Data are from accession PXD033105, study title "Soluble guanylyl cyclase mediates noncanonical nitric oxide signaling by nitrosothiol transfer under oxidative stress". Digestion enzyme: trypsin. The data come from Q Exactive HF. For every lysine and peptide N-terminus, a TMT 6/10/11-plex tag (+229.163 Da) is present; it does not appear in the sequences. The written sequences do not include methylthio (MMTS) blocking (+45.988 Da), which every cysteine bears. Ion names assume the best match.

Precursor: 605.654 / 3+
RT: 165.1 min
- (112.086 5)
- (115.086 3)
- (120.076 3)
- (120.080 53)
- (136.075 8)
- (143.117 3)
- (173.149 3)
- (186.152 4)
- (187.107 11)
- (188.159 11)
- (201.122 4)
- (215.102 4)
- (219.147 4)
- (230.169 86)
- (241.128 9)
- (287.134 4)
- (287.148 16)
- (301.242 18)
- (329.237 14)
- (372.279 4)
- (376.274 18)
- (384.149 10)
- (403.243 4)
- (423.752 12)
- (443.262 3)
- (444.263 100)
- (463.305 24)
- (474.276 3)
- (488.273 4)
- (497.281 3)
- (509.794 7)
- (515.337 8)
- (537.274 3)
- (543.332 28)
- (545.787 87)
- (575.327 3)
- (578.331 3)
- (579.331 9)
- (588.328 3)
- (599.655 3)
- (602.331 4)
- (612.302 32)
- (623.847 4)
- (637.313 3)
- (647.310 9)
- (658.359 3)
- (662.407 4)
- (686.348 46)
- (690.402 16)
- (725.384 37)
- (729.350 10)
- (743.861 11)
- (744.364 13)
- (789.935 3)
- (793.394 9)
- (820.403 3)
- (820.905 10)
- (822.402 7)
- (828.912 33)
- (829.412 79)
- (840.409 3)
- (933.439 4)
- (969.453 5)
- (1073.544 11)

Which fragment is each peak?
- immonium R-NH3, 112.09
- immonium F, 120.08
- internal-DV-CO, 187.11
- internal-DV, 215.10
- intact tag, 230.17
- a1, 301.24
- b1, 329.24
- y1, 376.27
- internal-VFR, 403.24
- b5^2+, 423.75
- b2, 444.26
- y2, 463.31
- b6^2+, 488.27
- a3, 515.34
- b7-NH3^2+, 537.27
- b3, 543.33
- b7^2+, 545.79
- precursor-H2O^3+, 599.66
- b8^2+, 602.33
- y3, 612.30
- a4, 662.41
- y9^2+, 686.35
- b4, 690.40
- y4, 725.38
- y10^2+, 743.86
- y10^2+ isotope, 744.36
- y5-H2O, 822.40
- y5, 840.41
- y6, 969.45
- b7-NH3, 1073.54

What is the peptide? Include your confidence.
VDVFREDLCSK 0.99